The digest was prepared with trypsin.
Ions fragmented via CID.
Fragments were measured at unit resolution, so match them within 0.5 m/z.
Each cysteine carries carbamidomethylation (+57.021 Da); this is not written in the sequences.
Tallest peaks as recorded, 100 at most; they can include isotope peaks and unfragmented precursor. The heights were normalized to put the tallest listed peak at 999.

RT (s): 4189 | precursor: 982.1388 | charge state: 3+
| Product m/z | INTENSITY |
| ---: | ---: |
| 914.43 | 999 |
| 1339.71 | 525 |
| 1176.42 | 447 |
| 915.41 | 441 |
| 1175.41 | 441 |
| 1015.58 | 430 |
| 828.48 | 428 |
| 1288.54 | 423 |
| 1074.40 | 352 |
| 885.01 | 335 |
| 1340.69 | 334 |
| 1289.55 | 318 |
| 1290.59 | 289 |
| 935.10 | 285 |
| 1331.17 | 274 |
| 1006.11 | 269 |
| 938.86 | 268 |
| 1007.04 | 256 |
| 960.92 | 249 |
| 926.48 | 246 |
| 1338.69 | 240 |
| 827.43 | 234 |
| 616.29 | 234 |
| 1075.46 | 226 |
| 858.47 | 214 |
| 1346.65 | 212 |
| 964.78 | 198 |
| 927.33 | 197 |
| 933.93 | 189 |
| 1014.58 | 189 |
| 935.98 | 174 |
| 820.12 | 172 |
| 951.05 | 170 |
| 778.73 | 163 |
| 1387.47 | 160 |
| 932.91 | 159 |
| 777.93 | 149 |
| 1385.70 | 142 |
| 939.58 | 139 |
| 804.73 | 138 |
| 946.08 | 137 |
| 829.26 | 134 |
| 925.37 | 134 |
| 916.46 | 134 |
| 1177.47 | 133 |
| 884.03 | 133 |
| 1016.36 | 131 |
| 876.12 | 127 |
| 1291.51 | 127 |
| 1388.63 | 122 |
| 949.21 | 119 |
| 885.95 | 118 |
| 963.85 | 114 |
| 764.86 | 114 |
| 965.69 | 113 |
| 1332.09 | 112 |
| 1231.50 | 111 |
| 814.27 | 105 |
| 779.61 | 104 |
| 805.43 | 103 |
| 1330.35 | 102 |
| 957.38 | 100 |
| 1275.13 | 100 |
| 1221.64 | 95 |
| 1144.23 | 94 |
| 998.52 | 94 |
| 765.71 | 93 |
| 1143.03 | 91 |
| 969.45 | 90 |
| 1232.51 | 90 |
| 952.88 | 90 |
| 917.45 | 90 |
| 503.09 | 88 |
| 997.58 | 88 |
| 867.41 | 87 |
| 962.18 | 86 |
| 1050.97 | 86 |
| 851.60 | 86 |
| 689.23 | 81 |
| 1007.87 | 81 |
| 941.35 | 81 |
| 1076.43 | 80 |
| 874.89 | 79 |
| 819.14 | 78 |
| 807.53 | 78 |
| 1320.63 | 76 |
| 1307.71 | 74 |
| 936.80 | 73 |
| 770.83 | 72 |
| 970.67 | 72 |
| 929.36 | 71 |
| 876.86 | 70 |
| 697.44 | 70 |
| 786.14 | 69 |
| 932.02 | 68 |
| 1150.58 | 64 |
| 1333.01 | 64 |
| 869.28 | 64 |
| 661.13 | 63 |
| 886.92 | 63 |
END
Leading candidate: AGHPFM[+15.9949]WN[+0.9840]QHLGYVLTCPSNLGTGLR isolated at M+1 - 50%; alternatively AGHPFM[+15.9949]WNQ[+0.9840]HLGYVLTCPSNLGTGLR isolated at M+1 - 35%
What each peak is (top candidate): 914.43 y9, 1339.71 y23(2+), 915.41 y9+i, 1175.41 y11, 1015.58 b17(2+), 828.48 b14(2+), 1288.54 y12, 1074.40 y10, 885.01 b15(2+), 1289.55 y12+i, 616.29 y6, 1075.46 y10+i, 778.73 b13(2+), 1144.23 y20(2+), 503.09 y5, 1050.97 y19(2+), 929.36 y17(2+), 697.44 b12(2+)